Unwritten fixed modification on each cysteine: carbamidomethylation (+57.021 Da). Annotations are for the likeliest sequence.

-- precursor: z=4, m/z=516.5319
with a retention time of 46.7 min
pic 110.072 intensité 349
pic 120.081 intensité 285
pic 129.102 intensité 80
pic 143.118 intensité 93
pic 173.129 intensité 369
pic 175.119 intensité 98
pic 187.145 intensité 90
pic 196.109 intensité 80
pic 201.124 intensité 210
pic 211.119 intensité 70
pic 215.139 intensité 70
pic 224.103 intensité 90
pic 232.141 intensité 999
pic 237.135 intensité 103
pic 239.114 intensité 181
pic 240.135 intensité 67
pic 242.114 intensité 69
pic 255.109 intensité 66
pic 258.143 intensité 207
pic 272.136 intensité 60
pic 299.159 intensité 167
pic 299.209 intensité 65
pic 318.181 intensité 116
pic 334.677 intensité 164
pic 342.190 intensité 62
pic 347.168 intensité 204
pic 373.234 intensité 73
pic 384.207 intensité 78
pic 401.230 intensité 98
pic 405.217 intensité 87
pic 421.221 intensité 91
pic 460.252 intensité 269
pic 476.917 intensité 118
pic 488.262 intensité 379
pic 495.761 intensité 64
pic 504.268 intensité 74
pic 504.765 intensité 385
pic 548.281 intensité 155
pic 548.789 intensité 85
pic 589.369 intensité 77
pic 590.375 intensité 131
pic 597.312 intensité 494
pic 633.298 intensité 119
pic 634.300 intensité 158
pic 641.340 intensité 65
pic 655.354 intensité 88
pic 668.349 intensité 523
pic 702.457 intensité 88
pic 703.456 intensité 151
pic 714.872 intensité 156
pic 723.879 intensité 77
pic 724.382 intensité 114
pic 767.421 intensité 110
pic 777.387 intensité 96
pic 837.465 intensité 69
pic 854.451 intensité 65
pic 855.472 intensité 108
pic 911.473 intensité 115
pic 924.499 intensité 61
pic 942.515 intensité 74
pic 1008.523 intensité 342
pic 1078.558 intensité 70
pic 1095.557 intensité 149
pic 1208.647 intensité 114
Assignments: y1 +R = 175.12; y2 +G = 232.14; y3 +D = 347.17; y4 +L = 460.25; y5 +H = 597.31; y5(2+) = 299.16; y6 +A = 668.35; y6(2+) = 334.68; y7 +V = 767.42; y8 +S = 854.45; y9 +G = 911.47; y10 +P = 1008.52; y10(2+) = 504.77; y11 +S = 1095.56; y11(2+) = 548.28; y12 +L = 1208.65; y13(2+) +T = 655.35; y14(2+) +H = 723.88; y19(4+) = 488.26; b2 +IS = 201.12; b3 +G = 258.14; b8 = 855.47; y10-H2O(2+) = 495.76; y14-H2O(2+) = 714.87; b3-H2O = 240.14; b8-H2O = 837.47; a2 = 173.13; int TL-CO = 187.15; int HT-CO = 211.12; int TL = 215.14; int SPG-H2O = 224.10; int VH = 237.14; int HT = 239.11; int SPG = 242.11; int GIF = 318.18; int FVH = 384.21; int SGIF = 405.22; imm H = 110.07; imm F = 120.08; y14(2+) 13C = 724.38
Best candidate: ISGIFVHTLSPGSVAHLDGR
Chance of being right: 99%
Matched intensity: 79%
Backbone bonds with an ion: 17 of 19
Order taken from the database: I4-V6

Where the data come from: The biological source of the sample is Homo sapiens. Fragmentation: HCD.